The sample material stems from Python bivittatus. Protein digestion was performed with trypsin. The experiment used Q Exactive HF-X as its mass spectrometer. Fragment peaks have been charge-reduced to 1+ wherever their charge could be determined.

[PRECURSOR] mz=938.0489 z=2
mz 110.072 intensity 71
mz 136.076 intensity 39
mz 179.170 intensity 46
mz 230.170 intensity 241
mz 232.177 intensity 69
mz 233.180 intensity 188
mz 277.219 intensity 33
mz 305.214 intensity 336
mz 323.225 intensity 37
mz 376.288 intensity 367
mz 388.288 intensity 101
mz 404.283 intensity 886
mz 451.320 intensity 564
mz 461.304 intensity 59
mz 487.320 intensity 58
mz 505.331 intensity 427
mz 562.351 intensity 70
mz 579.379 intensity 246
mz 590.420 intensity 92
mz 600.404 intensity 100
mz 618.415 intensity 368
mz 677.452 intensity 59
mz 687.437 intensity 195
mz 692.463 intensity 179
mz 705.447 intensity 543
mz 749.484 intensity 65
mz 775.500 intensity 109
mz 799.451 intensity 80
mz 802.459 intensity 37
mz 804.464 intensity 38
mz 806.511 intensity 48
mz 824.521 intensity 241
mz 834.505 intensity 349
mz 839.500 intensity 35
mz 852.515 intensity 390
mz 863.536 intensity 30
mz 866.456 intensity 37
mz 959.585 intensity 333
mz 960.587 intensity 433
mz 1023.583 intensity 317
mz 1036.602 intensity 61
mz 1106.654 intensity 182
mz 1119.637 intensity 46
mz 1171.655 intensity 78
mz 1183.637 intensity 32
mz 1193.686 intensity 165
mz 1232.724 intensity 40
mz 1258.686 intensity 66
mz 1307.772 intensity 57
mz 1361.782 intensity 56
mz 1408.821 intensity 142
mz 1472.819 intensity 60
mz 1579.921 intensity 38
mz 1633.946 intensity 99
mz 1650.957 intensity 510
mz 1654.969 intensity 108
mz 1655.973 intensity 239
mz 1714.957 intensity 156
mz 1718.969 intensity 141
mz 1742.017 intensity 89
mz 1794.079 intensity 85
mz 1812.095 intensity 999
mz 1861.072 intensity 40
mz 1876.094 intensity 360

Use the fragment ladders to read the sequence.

The 2+ precursor at m/z 938.0489 corresponds to a neutral mass of 1874.083 Da.

y ions read from the C-terminal end; the starting point is water plus a proton (19.018):
y1 451.320: +432.302 = K(+304.21)
y2 579.379: +128.059 = Q
y3 692.463: +113.084 = L/I
y4 839.500: +147.037 = M(+15.99)
y6 1023.583: +184.083 = tentatively P + S, order unknown
Delta mass, final y ion to intact peptide (MH+): 851.51 = residues not identified by this step

Stepping through the b ions from the N-terminus, beginning from a proton (1.007):
b1 404.283: +403.276 = V with the terminal +304.21
b2 505.331: +101.048 = T
b3 618.415: +113.084 = L/I
b4 705.447: +87.032 = S
b5 852.515: +147.068 = F
b7 1036.602: +184.087 = tentatively P + S, order unknown
b8 1183.637: +147.035 = M(+15.99)
Interval from the last b ion to the full peptide (MH+ less H2O): 673.44 = residues not identified by this step

The steps fix [TMTpro]-VTLSF{184.087}M[Oxidation]LQK[TMTpro], where a mass stands for residues that they leave open. I and L are not distinguished.

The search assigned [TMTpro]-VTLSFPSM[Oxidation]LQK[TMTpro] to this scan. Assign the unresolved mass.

- PS: calculated 184.085, observed 184.087
Peptide mass: 1874.083 Da (calculated).

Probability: 99%
Identified fragments:
305.214,tag ion
376.288,a1
404.283,b1
451.320,y1
487.320,b2-H2O
505.331,b2
562.351,y2-NH3
579.379,y2
590.420,a3
600.404,b3-H2O
618.415,b3
677.452,a4
687.437,b4-H2O
692.463,y3
705.447,b4
775.500,y4-CH4SO
824.521,a5
834.505,b5-H2O
839.500,y4
852.515,b5
959.585,y6-CH4SO
1023.583,y6
1036.602,b7
1106.654,y7-CH4SO
1119.637,b8-CH4SO
1183.637,b8
1193.686,y8-CH4SO
1232.724,b9-CH4SO